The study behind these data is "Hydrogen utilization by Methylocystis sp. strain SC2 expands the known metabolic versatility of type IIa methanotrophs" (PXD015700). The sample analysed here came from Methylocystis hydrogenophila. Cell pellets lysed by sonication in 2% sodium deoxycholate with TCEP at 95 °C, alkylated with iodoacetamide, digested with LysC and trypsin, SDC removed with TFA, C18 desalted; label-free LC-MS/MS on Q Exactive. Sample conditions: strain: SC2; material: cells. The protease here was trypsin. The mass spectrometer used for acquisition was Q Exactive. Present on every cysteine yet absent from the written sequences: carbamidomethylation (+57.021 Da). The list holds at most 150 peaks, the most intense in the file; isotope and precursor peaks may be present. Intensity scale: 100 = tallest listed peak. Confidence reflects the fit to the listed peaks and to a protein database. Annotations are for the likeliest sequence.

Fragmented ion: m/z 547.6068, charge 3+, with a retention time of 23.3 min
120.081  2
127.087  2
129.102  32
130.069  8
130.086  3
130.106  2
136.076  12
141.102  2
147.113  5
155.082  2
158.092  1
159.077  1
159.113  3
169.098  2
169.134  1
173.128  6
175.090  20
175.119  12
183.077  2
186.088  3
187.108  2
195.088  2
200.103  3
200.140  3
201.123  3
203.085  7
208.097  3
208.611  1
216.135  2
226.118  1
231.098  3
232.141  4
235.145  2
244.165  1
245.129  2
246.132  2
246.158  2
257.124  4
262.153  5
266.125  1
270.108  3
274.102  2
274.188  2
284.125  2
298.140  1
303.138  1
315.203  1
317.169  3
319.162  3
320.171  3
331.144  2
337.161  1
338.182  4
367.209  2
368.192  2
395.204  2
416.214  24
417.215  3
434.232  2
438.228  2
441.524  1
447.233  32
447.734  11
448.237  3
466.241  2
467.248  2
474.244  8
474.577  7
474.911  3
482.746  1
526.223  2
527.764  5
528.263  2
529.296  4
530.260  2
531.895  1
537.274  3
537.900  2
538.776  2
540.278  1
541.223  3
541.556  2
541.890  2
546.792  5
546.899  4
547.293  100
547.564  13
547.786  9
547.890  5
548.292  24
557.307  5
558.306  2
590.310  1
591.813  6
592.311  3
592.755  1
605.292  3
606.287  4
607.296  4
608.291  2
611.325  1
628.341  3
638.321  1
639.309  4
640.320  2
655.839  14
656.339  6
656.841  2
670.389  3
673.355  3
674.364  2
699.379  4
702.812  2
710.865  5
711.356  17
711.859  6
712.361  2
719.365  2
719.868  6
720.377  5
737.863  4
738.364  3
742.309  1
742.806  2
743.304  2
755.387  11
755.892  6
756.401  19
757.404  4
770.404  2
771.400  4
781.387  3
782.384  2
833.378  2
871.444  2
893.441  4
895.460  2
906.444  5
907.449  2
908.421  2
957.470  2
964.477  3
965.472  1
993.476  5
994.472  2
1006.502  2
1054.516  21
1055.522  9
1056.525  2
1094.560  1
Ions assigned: 147.113 = y1 +K, 319.162 = y3 +GD, 416.214 = y4 +P, 208.611 = y4²⁺, 529.296 = y5 +L, 771.400 = y8 +GGQ, 957.470 = y10 +GE, 1054.516 = y11 +P, 527.764 = y11²⁺, 591.813 = y12²⁺ +K, 655.839 = y14²⁺ +GA, 719.868 = y15²⁺ +Q, 755.387 = y16²⁺ +A, 203.085 = b2 +MA, 331.144 = b3 +Q, 129.102 = y1-H2O, 130.086 = y1-NH3, 710.865 = y15-H2O²⁺, 711.356 = y15-NH3²⁺, 175.090 = a2, 257.124 = int AQG, 270.108 = int PGD, 284.125 = int PGE, 526.223 = int PGEGGQ, 130.106 = y1-H2O iso1, 417.215 = y4 iso1, 528.263 = y11²⁺ iso1, 592.311 = y12²⁺ iso1, 656.339 = y14²⁺ iso1, 656.841 = y14²⁺ iso2, 711.859 = y15-NH3²⁺ iso1, 712.361 = y15-NH3²⁺ iso2, 720.377 = y15²⁺ iso1, 755.892 = y16²⁺ iso1, 1055.522 = y11 iso1, 1056.525 = y11 iso2
Interpretation: MAQGAKPGEGGQLPGDK
Assignment confidence: 99%
Alternative assignments: none
PTMs: none | Mass error: -0.1 ppm | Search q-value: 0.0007 | Residues the ladder does not order: G4-A5, G8-E9, G10-Q12, G15-D16